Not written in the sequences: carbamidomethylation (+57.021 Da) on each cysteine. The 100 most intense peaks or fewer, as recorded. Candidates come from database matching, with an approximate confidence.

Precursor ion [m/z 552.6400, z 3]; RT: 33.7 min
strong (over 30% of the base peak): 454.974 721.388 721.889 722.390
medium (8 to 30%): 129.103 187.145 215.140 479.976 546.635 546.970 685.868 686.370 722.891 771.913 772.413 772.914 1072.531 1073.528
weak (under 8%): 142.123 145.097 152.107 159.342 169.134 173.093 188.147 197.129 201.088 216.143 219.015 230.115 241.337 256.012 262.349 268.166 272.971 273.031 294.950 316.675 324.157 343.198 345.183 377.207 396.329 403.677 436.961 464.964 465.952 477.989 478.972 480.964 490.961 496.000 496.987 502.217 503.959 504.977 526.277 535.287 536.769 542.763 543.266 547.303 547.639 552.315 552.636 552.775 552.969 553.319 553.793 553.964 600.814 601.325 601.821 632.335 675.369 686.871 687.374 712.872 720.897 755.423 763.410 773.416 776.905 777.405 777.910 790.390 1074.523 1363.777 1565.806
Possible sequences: {"LTAGLKPGQDAN[Deamidated]LTQK": "55%", "LTAGLKPGQDANLTQ[Deamidated]K": "45%"}
Same sequence; the site is what is uncertain.
Neutral mass: 1654.898 Da
Assignments, taking the likeliest candidate: 675.37: y6+, 790.39: y7+, 1072.53: y10+, 536.77: y10++, 600.81: y11++, 685.87: y13++, 721.39: y14++, 771.91: y15++, 215.14: b2+, 343.20: b4+, 129.10: y1-H2O+, 712.87: y14-NH3++, 197.13: b2-H2O+, 268.17: b3-H2O+, 632.34: b13-NH3++, 187.15: a2+, 546.64: precursor-H2O+++, 552.64: precursor+++, 145.10: int. TA-CO, 173.09: int. TA, 230.12: int. TQ, 188.15: a2+ iso1, 216.14: b2+ iso1, 546.97: precursor-H2O+++ iso1, 547.30: precursor-H2O+++ iso2, 547.64: precursor-H2O+++ iso3, 552.97: precursor+++ iso1, 686.37: y13++ iso1, 686.87: y13++ iso2, 687.37: y13++ iso3, 721.89: y14++ iso1, 722.39: y14++ iso2, 722.89: y14++ iso3, 772.41: y15++ iso1, 772.91: y15++ iso2, 773.42: y15++ iso3, 1073.53: y10+ iso1, 1074.52: y10+ iso2

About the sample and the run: Species of origin: Homo sapiens. Proteins were cut into peptides with trypsin. Fragmentation: HCD.